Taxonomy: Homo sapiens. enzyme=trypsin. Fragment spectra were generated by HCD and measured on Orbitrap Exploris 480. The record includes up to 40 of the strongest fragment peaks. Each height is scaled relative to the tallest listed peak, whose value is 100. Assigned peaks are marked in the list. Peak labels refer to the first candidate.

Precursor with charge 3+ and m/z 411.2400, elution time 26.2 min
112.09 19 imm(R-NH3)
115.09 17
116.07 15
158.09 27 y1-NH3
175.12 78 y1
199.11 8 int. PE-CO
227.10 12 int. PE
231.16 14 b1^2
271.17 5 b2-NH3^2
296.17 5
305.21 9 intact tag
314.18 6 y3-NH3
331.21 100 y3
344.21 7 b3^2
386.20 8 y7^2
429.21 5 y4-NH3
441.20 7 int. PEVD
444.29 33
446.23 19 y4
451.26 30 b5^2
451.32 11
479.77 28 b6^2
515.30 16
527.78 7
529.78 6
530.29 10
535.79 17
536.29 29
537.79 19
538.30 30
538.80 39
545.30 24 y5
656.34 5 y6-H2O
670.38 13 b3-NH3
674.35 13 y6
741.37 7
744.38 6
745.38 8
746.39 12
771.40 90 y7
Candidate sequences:
#1 [TMTpro]-RPEVDGVR (near certain, 99%)
Monoisotopic mass: 1230.7005 Da; Precursor error: -1.9 ppm; Matched intensity: 65%; Cleavages seen: 7 of 7; Species: Homo sapiens; Neutral mass: 1230.698 Da; Residues whose order the peaks leave open: none